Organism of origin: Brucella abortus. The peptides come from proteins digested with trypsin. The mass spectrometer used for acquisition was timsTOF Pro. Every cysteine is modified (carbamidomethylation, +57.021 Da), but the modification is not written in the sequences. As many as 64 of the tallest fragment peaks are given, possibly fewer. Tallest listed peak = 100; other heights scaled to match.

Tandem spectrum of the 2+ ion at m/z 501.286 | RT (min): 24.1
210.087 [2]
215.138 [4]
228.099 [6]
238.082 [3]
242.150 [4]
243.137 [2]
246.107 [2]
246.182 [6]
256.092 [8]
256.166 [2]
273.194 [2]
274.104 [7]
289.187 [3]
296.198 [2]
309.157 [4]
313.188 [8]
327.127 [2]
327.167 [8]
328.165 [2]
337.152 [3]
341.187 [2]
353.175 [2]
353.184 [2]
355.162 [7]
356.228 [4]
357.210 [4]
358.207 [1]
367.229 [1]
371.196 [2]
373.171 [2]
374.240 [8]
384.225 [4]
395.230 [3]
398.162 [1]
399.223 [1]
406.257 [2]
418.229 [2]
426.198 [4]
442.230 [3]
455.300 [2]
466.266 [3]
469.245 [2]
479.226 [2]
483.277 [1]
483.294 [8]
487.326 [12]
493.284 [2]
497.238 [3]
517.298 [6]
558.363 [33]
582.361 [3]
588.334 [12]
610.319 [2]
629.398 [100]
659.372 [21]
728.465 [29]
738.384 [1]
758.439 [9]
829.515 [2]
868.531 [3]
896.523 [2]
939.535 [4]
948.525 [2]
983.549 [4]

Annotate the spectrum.
246.182 y(2); 374.240 y(3); 487.326 y(4); 558.363 y(5); 629.398 y(6); 728.465 y(7); 829.515 y(8); 274.104 b(3); 373.171 b(4); 356.228 y(3)-H2O; 357.210 y(3)-NH3; 406.257 y(8)-H2O++; 868.531 y(9)-H2O; 256.092 b(3)-H2O; 355.162 b(4)-H2O; 426.198 b(5)-H2O; 497.238 b(6)-H2O; 610.319 b(7)-H2O; 738.384 b(8)-H2O; 246.107 a(3); 242.150 LQ internal; 256.166 AAL internal; 313.188 ALQ internal; 384.225 AALQ internal

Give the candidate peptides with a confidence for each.
DGTVAALQVK, 99%
Looks chimeric with: ELVAAVEAAK (2+, m/z 500.78): 289.187 y(3); 418.229 y(4); 517.298 y(5); 588.334 y(6); 659.372 y(7); 758.439 y(8)